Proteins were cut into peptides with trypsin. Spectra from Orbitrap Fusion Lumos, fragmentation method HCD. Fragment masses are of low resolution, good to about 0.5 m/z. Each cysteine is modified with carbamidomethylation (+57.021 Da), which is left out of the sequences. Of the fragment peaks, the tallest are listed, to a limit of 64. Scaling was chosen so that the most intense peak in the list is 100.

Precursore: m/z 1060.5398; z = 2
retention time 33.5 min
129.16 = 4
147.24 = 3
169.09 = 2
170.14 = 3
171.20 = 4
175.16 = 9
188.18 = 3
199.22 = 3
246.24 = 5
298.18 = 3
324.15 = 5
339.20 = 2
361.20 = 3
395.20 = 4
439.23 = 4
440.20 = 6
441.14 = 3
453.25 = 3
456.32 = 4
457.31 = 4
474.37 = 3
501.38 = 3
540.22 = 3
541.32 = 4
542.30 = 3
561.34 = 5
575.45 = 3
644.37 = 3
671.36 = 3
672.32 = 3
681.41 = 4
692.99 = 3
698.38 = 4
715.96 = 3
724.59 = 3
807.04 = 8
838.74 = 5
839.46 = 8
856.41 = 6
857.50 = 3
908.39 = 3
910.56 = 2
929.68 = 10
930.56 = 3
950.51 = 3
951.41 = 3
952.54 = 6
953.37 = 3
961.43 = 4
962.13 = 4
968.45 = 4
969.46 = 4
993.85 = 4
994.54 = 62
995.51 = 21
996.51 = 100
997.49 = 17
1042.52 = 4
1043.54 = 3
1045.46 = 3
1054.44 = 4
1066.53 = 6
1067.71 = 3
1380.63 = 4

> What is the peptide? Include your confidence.
1) VVPPEAM[+15.9949]ENAPASLHSLDVK: almost certain

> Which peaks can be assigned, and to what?
m/z 129.16: y1-H2O
m/z 147.24: y1
m/z 171.20: a2
m/z 199.22: b2
m/z 246.24: y2
m/z 361.20: y3
m/z 456.32: y4-H2O
m/z 457.31: y4-NH3
m/z 474.37: y4
m/z 561.34: y5
m/z 575.45: b6-H2O
m/z 681.41: y6-NH3
m/z 698.38: y6
m/z 1054.44: b10
m/z 1066.53: y10
m/z 1067.71: y10 13C
m/z 1380.63: y13